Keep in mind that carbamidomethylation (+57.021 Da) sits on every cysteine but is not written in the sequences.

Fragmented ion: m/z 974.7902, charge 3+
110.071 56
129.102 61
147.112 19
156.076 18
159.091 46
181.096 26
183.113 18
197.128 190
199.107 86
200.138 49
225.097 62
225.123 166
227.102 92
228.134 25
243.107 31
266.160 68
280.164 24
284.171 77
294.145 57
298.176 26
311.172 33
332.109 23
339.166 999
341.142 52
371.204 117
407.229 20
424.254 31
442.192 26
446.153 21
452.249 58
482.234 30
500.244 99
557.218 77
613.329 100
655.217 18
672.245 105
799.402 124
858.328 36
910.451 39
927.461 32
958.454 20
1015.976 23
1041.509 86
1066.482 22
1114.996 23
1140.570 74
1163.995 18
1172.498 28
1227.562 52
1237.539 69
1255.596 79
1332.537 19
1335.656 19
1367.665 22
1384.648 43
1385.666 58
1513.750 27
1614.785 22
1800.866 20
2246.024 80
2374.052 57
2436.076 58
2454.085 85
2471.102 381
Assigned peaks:
| m/z | ion |
|---|---|
| 110.071 | immonium H |
| 129.102 | y1-H2O+ |
| 147.112 | y1+ |
| 159.091 | immonium W |
| 197.128 | a2+ |
| 199.107 | PE-CO internal |
| 200.138 | LN-CO internal |
| 225.097 | SH internal |
| 225.123 | b2+ |
| 227.102 | PE internal |
| 228.134 | LN internal |
| 243.107 | NQ internal |
| 266.160 | y2-H2O+ |
| 284.171 | y2+ |
| 311.172 | a3+ |
| 332.109 | TDD internal |
| 339.166 | b3+ |
| 341.142 | PEN internal |
| 371.204 | y3+ |
| 424.254 | a4+ |
| 442.192 | PENT internal |
| 446.153 | NTDD internal |
| 452.249 | b4+ |
| 482.234 | y4-H2O+ |
| 500.244 | y4+ |
| 557.218 | PENTD internal |
| 613.329 | y5+ |
| 672.245 | PENTDD internal |
| 799.402 | y6+ |
| 927.461 | y7+ |
| 1041.509 | y8+ |
| 1140.570 | y9+ |
| 1255.596 | y10+ |
| 1384.648 | y11+ |
| 2374.052 | y19+ |
| 2454.085 | y20-NH3+ |
| 2471.102 | y20+ |
Leading candidate: [-17.0265]-QLNLPENTDDWTKEDVNQWLESHK (very strong, 99%)
Precursor error: +0.7 ppm | Intensity explained: 81% | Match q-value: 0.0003 | Residues the ladder does not order: Q1-L2, E6-K13

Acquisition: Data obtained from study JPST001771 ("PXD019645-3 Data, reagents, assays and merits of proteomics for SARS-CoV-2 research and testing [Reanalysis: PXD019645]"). Conditions of this sample: material: cells. The digestion used trypsin. Acquired on Orbitrap Fusion Lumos.